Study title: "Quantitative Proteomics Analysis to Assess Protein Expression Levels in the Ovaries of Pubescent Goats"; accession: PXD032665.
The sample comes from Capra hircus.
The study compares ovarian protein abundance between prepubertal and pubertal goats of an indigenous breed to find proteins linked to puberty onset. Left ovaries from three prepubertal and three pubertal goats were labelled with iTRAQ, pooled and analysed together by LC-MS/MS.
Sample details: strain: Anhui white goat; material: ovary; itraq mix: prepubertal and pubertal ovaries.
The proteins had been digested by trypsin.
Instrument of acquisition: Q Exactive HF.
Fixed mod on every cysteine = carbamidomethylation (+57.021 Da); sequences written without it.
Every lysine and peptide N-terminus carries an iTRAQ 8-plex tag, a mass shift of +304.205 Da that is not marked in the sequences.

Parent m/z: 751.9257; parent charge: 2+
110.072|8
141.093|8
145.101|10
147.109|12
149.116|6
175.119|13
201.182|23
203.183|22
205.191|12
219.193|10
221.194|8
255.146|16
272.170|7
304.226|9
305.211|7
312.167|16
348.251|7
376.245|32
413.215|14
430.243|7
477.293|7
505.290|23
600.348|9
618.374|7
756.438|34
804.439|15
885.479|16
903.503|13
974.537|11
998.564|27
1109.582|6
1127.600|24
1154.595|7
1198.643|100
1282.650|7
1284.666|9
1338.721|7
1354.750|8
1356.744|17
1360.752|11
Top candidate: AELEGVAVTGPR (firm)
Modifications: only the fixed ones
Precursor error: -2.6 ppm
Precursor neutral mass: 1501.837 Da
What each peak is: 175.119 (y1), 255.146 (y2-NH3), 272.170 (y2), 305.211 (whole tag), 312.167 (y3-NH3), 348.251 (a1), 376.245 (b1), 413.215 (y4-NH3), 430.243 (y4), 477.293 (a2), 505.290 (b2), 600.348 (y6), 618.374 (b3), 756.438 (y8), 804.439 (b5), 885.479 (y9), 903.503 (b6), 974.537 (b7), 998.564 (y10), 1109.582 (y11-H2O), 1127.600 (y11)